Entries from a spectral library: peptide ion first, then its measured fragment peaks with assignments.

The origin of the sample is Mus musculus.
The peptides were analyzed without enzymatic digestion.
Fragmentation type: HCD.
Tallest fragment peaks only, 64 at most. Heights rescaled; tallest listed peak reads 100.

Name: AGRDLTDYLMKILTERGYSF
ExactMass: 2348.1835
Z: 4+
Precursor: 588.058
masses: [103.055, 104.054, 109.066, 120.081, 123.081, 129.103, 135.081, 136.076, 149.097, 166.087, 169.086, 173.165, 184.074, 217.082, 243.146, 249.160, 251.103, 253.119, 257.187, 260.143, 279.098, 284.665, 293.670, 295.170, 298.662, 337.181, 355.191, 365.181, 373.228, 392.183, 400.195, 411.218, 429.229, 432.715, 446.227, 446.713, 447.239, 486.312, 513.280, 552.238, 570.248, 607.334, 614.327, 672.855, 686.352, 689.365, 690.368, 699.700, 722.707, 728.711, 729.354, 729.395, 758.349, 771.404, 807.401, 810.929, 859.397, 868.442, 892.418, 920.486, 972.481, 1005.503, 1085.566, 1136.544]
heights: [5, 8, 4, 100, 7, 57, 5, 48, 4, 55, 6, 10, 5, 5, 11, 4, 7, 13, 7, 14, 5, 6, 8, 4, 4, 9, 6, 8, 6, 4, 7, 21, 25, 8, 5, 5, 58, 4, 8, 6, 15, 6, 6, 8, 5, 7, 16, 5, 6, 10, 36, 5, 5, 5, 6, 6, 14, 5, 17, 5, 16, 12, 13, 11]
annotation: [null, "immonium M", null, "immonium F", null, null, null, "immonium Y", null, "y1", null, null, null, "int(TD)", null, null, "int(YS)", "y2", null, "int(MK)", "int(DY)", null, null, null, "b6-H2O++", null, null, "b7++", "int(LMK)", "int(DYL)", "b4", null, null, null, null, "b8++", null, "int(LMKI)", "b5", null, null, "y10++", "b6", "y11++", null, "b12++", null, "b18+++", null, "b19+++", "b7", "y12++", "y6", null, null, "y13++", "y7", "y14++", "b8", null, "y8", "b9", "y9", "b10"]
Conf.: 99%

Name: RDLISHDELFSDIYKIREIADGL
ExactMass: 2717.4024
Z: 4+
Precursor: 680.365
masses: [101.072, 102.056, 104.054, 110.072, 114.056, 115.087, 119.050, 120.082, 123.081, 129.067, 129.103, 130.051, 132.103, 136.076, 143.119, 157.098, 159.092, 169.134, 171.113, 171.150, 173.129, 184.074, 185.166, 186.088, 186.124, 187.145, 189.124, 197.129, 199.109, 201.124, 215.140, 226.120, 227.104, 235.145, 240.135, 243.135, 245.078, 260.107, 272.136, 292.167, 295.225, 347.705, 361.702, 419.216, 483.738, 498.306, 526.283, 540.280, 581.295, 585.338, 613.814, 633.331, 633.582, 633.833, 675.858, 676.108, 676.359, 705.838, 714.844, 771.384, 773.419, 844.106, 886.504, 1014.598]
heights: [7, 14, 8, 31, 9, 4, 4, 43, 6, 4, 100, 4, 24, 60, 28, 4, 5, 7, 13, 5, 5, 6, 4, 4, 12, 6, 22, 5, 8, 7, 7, 4, 10, 5, 5, 4, 4, 6, 4, 4, 5, 6, 6, 22, 29, 7, 5, 19, 4, 11, 6, 8, 12, 8, 5, 9, 6, 4, 32, 6, 6, 6, 8, 6]
annotation: [null, "immonium E", null, "immonium H", null, null, null, "immonium F", null, null, null, null, "y1", "immonium Y", null, null, null, null, "y2-H2O", null, "int(IS-CO)", null, null, null, null, null, "y2", null, null, "int(IS)", "int(EL-CO)", null, null, null, null, "int(EL)", "int(DE)", null, "b2", "int(YK)", null, null, "b6++", "b7++", "b8++", "b4", null, "b9++", null, "b5", "b10++", null, null, null, "prec-H2O++++", "prec-NH3++++", "prec-NH3++++ iso1", "b12-H2O++", "b12++", "b13++", "y7", "b21+++", "y8", "y9"]
Conf.: 99%

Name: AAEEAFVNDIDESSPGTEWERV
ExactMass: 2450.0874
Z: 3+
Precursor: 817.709
masses: [101.072, 102.056, 109.066, 110.072, 115.087, 120.081, 123.081, 129.066, 129.103, 130.050, 132.102, 136.076, 143.082, 143.118, 147.077, 155.082, 159.092, 169.087, 169.134, 173.093, 182.082, 183.150, 184.074, 185.093, 187.145, 197.129, 199.072, 201.088, 201.124, 213.088, 215.140, 217.083, 226.119, 227.103, 228.135, 229.119, 230.114, 231.098, 243.135, 244.094, 245.078, 248.125, 259.093, 272.125, 274.188, 314.099, 330.131, 340.224, 343.162, 357.178, 401.168, 472.206, 478.237, 487.242, 587.233, 589.312, 619.274, 718.345, 819.403, 876.423, 901.135, 973.478, 1060.507, 1147.539]
heights: [27, 38, 8, 31, 12, 79, 15, 8, 84, 12, 18, 63, 16, 10, 11, 14, 17, 9, 8, 8, 10, 17, 11, 11, 100, 8, 8, 13, 22, 15, 31, 12, 12, 10, 9, 19, 11, 9, 10, 13, 16, 9, 11, 10, 8, 11, 10, 13, 11, 10, 8, 15, 10, 53, 10, 13, 15, 11, 8, 13, 9, 71, 11, 9]
annotation: [null, "immonium E", null, null, "a2", "immonium F", null, null, null, null, null, null, "b2", null, null, null, "immonium W", null, null, null, null, null, null, null, null, null, null, null, null, null, null, null, null, null, null, null, null, null, null, null, null, null, null, "b3", "y2", null, "int(AEE)", null, "int(NDI)", null, "b4", "b5", "y8-H2O++", "y8++", null, "y4", "b6", "b7", "y6", "y7", null, "y8", "b10", "y10"]
Conf.: 99%

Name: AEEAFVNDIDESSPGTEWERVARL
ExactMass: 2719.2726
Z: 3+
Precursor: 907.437
masses: [101.072, 102.056, 103.055, 114.056, 115.332, 120.081, 129.103, 130.066, 136.076, 155.082, 159.092, 173.093, 186.124, 191.118, 201.088, 201.124, 207.640, 217.134, 219.113, 219.150, 245.078, 247.145, 259.093, 260.198, 283.177, 303.135, 312.120, 330.131, 330.145, 348.156, 358.126, 373.173, 383.158, 401.168, 414.272, 419.194, 429.215, 432.178, 447.225, 459.189, 477.200, 503.215, 520.242, 530.227, 548.237, 647.306, 657.354, 700.870, 744.386, 802.910, 808.907, 866.421, 881.943, 882.445, 922.963, 980.477, 1028.987, 1037.499, 1078.522, 1087.033, 1152.058, 1160.568, 1196.087, 1260.608]
heights: [3, 17, 3, 7, 4, 51, 41, 4, 4, 12, 8, 54, 7, 4, 100, 4, 4, 4, 10, 5, 5, 3, 4, 4, 11, 4, 8, 49, 4, 11, 6, 3, 4, 30, 13, 3, 4, 4, 3, 4, 4, 6, 11, 4, 18, 7, 11, 8, 11, 4, 24, 30, 4, 5, 28, 23, 7, 75, 4, 65, 3, 43, 19, 16]
annotation: [null, "immonium E", null, null, null, "immonium F", null, null, null, "int(PG)", "immonium W", "a2", null, "int(AF-CO)", "b2", null, null, null, "int(AF)", "int(FV-CO)", "int(DE)", "int(FV)", "int(EE)", null, null, null, "b3-H2O", "b3", "int(EAF-H2O)", "int(EAF)", null, "a4", "b4-H2O", "b4", null, null, null, null, "int(EAFV)", null, "int(EEAF)", null, "a5", "b5-H2O", "b5", "b6", "y11++", "y12++", "y13++", null, "y14++", "y15++", null, null, "y16++", "y17++", "y18-NH3++", "y18++", "y19-NH3++", "y19++", "y20-NH3++", "y20++", "y21++", "y22++"]
Conf.: 99%

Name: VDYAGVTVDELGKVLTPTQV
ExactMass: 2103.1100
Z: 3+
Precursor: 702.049
masses: [101.072, 102.056, 104.054, 110.072, 118.087, 120.082, 123.081, 129.103, 136.062, 136.076, 143.119, 155.082, 157.098, 159.092, 169.098, 169.134, 171.113, 173.129, 181.098, 183.114, 184.074, 186.124, 187.109, 197.129, 199.109, 200.140, 201.124, 207.114, 215.104, 215.140, 226.119, 227.103, 228.135, 229.119, 230.114, 235.109, 240.135, 243.135, 245.078, 246.146, 251.104, 258.146, 292.130, 309.157, 316.152, 327.167, 341.197, 347.194, 350.136, 363.204, 378.168, 407.158, 427.220, 444.247, 449.205, 478.232, 499.326, 506.227, 545.295, 605.295, 688.333, 856.481, 942.565, 955.549]
heights: [30, 18, 8, 10, 12, 50, 7, 86, 7, 100, 7, 7, 8, 6, 9, 8, 14, 10, 18, 13, 6, 11, 17, 9, 20, 6, 13, 10, 31, 8, 9, 6, 44, 37, 10, 13, 8, 9, 8, 25, 6, 7, 7, 16, 6, 18, 7, 6, 6, 7, 24, 8, 7, 36, 8, 6, 9, 17, 18, 12, 8, 6, 6, 6]
annotation: ["immonium Q", "immonium E", null, null, "y1", null, null, null, null, "immonium Y", null, null, null, null, null, null, null, null, null, null, null, null, "a2", null, null, null, null, null, "b2", null, null, null, "y2-H2O", "y2-NH3", null, null, "int(GVT-H2O)", null, null, "y2", null, "int(GVT)", "int(YAG)", "int(PTQ-H2O)", "int(TVD)", "int(PTQ)", null, "y3", "int(DYA)", null, "b3", "int(DYAG)", "y4-NH3", "y4", "b4", "a5", null, "b5", "y5", "b6", "b7-H2O", null, "y9", null]
Conf.: 99%

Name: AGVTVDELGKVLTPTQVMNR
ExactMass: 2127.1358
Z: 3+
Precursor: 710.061
masses: [101.072, 102.056, 103.076, 104.054, 110.072, 113.060, 115.076, 116.071, 120.081, 123.081, 129.066, 129.103, 132.102, 133.087, 136.076, 147.102, 155.082, 159.092, 166.087, 169.087, 171.113, 173.129, 175.120, 177.113, 183.114, 184.074, 186.124, 197.129, 199.072, 199.108, 200.140, 201.124, 212.104, 215.140, 216.099, 217.083, 226.119, 228.135, 229.119, 230.115, 240.135, 243.135, 245.078, 258.146, 311.172, 329.183, 352.224, 358.162, 407.231, 410.241, 420.204, 423.220, 473.745, 519.272, 647.331, 748.379, 845.432, 850.957, 900.492, 946.480, 951.015, 1059.566, 1069.592, 1158.635]
heights: [23, 24, 24, 8, 24, 9, 9, 12, 66, 14, 12, 100, 10, 22, 38, 15, 9, 12, 12, 9, 12, 20, 9, 10, 15, 13, 20, 8, 8, 16, 9, 28, 9, 9, 14, 10, 9, 23, 8, 7, 10, 8, 20, 7, 24, 21, 59, 8, 8, 11, 11, 36, 8, 9, 13, 12, 68, 10, 7, 27, 13, 18, 9, 9]
annotation: ["a2", "immonium E", null, "immonium M", null, null, null, null, null, null, "b2", null, null, null, null, null, null, null, null, null, null, null, "y1", null, null, null, null, null, null, null, "a3", null, null, null, null, null, null, "b3", null, null, "int(GVT-H2O)", null, null, "int(GVT)", "b4-H2O", "b4", null, "int(DEL)", null, "b5-H2O", "y3", "y7++", "y8++", "y4", "y5", "y6", "y7", "y15++", "y16++", "y8", "y17++", "y9", "b11", "y10"]
Conf.: 99%